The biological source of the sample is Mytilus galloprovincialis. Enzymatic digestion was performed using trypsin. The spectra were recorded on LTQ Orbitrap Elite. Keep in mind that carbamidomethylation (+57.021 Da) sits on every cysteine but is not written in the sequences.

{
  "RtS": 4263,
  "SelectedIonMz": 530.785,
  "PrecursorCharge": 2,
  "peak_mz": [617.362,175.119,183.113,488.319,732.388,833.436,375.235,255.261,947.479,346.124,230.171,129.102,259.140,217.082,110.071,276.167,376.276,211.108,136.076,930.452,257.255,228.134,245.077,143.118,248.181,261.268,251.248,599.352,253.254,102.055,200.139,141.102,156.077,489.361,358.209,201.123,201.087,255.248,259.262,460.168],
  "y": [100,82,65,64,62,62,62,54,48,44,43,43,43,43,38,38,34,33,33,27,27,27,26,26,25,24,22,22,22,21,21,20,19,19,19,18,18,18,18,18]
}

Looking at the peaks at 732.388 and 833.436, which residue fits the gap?
For a gap of 101.048, the match is threonine (T), with residue mass 101.048.

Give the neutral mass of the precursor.
Using (m/z − 1.00728) × 2, the mass is 1059.555 Da.

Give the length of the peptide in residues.
It has 9 residues.

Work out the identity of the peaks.
imm(E) 102.06; y1 175.12; int. VT-H2O 183.11; a2 200.14; int. VT 201.12; b2-NH3 211.11; int. TD 217.08; b2 228.13; int. DE 245.08; y2-NH3 259.14; y2 276.17; int. TDE 346.12; y3-NH3 358.21; y3 375.24; int. NTDE 460.17; y4 488.32; y5-H2O 599.35; y5 617.36; y6 732.39; y7 833.44; y8-NH3 930.45; y8 947.48

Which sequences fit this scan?
LNTDEIVTR
Probability correct: 0.99

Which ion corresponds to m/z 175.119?
m/z 175.119 is y1: the last residue (R), charge 1+.

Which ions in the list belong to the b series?
b2.

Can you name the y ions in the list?
y1, y2, y3, y4, y5, y6, y7 and y8.

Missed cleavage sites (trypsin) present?
None.